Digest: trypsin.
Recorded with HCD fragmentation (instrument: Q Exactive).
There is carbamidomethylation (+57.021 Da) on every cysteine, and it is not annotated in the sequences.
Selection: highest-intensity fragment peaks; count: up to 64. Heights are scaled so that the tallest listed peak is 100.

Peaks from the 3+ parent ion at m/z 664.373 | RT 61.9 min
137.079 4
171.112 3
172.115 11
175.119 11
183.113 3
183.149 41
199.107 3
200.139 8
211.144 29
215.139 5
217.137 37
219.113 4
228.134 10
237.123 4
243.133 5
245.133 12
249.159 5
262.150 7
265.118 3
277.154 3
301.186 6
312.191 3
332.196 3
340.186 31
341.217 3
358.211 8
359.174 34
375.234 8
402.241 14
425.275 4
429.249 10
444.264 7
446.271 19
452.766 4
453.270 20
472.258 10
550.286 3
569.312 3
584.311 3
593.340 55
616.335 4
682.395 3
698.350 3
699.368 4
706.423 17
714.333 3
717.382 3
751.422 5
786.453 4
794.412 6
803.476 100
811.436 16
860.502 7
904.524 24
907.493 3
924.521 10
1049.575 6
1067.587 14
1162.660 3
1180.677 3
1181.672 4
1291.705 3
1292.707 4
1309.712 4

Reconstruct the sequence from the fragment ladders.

The precursor at m/z 664.373 with charge 3+ has a neutral mass of 1990.097 Da.

y series, C-terminal residue first, counted from water plus a proton (19.018):
y1 175.119: +156.101 = R
y2 262.150: +87.031 = S
y3 375.234: +113.084 = L/I
y4 446.271: +71.037 = A
y5 593.340: +147.069 = F
y6 706.423: +113.083 = L/I
y7 803.476: +97.053 = P
y8 904.524: +101.048 = T
y9 1067.587: +163.063 = Y
y10 1180.677: +113.090 = L/I
y11 1309.712: +129.035 = E
From: last y ion; to: whole peptide (MH+); difference: 681.39 = a stretch of undetermined residues

b ions, from the N-terminus, starting at a proton (1.007):
b2 245.133: +244.126 = possibly F + P, or L/I + M (order not shown)
b3 359.174: +114.041 = N
b4 472.258: +113.084 = L/I
b5 569.312: +97.054 = P
b6 682.395: +113.083 = L/I
b7 811.436: +129.041 = E
b8 924.521: +113.085 = L/I

Combined: (244.126 Da)NLPLELYTPLFALSR. These steps give only the mass of each gap. Any L could be I.

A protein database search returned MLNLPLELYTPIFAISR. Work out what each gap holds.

The gap of 244.126 is ML, calculated 244.125.
Whole peptide: calculated 1990.096 Da, measured 1990.097.

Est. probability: 99%
Labelled peaks: 175.12 is y1, 262.15 is y2, 375.23 is y3, 446.27 is y4, 593.34 is y5, 706.42 is y6, 803.48 is y7, 402.24 is y7++, 904.52 is y8, 452.77 is y8++, 1067.59 is y9, 1180.68 is y10, 1309.71 is y11, 245.13 is b2, 359.17 is b3, 472.26 is b4, 569.31 is b5, 682.40 is b6, 811.44 is b7, 924.52 is b8, 358.21 is y3-NH3, 429.25 is y4-NH3, 786.45 is y7-NH3, 1049.58 is y9-H2O, 1162.66 is y10-H2O, 1291.71 is y11-H2O, 751.42 is y13-H2O++, 794.41 is b7-NH3, 907.49 is b8-NH3, 217.14 is a2, 444.26 is a4, 171.11 is internal TP-CO, 183.15 is internal LP-CO, 199.11 is internal TP, 200.14 is internal LN-CO, 211.14 is internal LP, 215.14 is internal LE-CO, 219.11 is internal FA, 228.13 is internal LN, 237.12 is internal YT-CO, 243.13 is internal LE, 249.16 is internal LY-CO, 265.12 is internal YT, 277.15 is internal LY, 312.19 is internal TPI, 332.20 is internal IFA, 340.19 is internal PLE, 341.22 is internal LNL, 453.27 is internal LPLE, 616.34 is internal PLELY, 717.38 is internal PLELYT, 1181.67 is y10 M+1, 1292.71 is y11-H2O M+1